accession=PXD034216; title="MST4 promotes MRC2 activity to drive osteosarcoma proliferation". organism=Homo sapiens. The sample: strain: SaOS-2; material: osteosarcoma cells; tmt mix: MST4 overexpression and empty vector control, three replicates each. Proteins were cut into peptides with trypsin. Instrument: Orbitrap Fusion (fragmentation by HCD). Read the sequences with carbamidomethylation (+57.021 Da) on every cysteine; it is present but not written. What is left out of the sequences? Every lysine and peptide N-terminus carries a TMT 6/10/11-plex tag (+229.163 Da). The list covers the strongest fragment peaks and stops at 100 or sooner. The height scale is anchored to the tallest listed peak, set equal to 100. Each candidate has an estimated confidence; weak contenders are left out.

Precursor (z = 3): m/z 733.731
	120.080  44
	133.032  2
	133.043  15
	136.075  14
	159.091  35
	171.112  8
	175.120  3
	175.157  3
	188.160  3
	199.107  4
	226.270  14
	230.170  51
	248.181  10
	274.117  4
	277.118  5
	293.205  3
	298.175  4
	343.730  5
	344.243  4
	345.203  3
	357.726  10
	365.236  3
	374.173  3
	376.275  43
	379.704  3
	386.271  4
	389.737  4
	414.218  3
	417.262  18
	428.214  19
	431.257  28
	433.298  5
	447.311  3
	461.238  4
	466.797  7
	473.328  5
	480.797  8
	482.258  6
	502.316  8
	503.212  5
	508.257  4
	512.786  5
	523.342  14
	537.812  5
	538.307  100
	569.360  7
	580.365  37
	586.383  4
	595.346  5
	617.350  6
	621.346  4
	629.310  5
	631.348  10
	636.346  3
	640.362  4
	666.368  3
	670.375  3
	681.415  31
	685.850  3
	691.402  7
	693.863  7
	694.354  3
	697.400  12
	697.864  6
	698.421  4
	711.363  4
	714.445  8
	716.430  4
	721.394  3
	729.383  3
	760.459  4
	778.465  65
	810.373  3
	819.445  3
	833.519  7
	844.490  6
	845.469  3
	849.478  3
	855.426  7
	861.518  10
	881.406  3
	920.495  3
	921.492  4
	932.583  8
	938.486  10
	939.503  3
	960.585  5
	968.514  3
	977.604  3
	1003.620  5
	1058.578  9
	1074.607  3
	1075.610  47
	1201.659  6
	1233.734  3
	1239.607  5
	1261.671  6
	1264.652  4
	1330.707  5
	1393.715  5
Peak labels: y1 +K at 376.275, y2 +F at 523.342, y3 +G at 580.365, y4 +T at 681.415, y5 +P at 778.465, y5(2+) at 389.737, y6 +C at 938.486, y8 +DW at 1239.607, b1 +R at 386.271, b3 +SI at 586.383, b4 +Q at 714.445, b4(2+) at 357.726, b5 +F at 861.518, b5(2+) at 431.257, b6 +V at 960.585, b6(2+) at 480.797, b7 +D at 1075.610, b7(2+) at 538.307, b8(2+) +W at 631.348, b9(2+) +C at 711.363, y5-18 at 760.459, y6-18 at 920.495, y6-17(2+) at 461.238, y12-17(2+) at 855.426, b3-17 at 569.360, b5-17 at 844.490, b7-17 at 1058.578, a5 at 833.519, a6 at 932.583, internal-PT-28 at 171.112, internal-PT at 199.107, immonium F at 120.080, immonium C(cam) at 133.043, immonium W at 159.091, intact tag at 230.170
Best match: RSIQFVDWCPTGFK (confidence 0.99)
Elemental formula: C96[13C]8H157N23[15N]2O25S | Monoisotopic mass: 2198.1712 Da | Share of listed intensity explained: 67% | Bond coverage: 12 of 13 | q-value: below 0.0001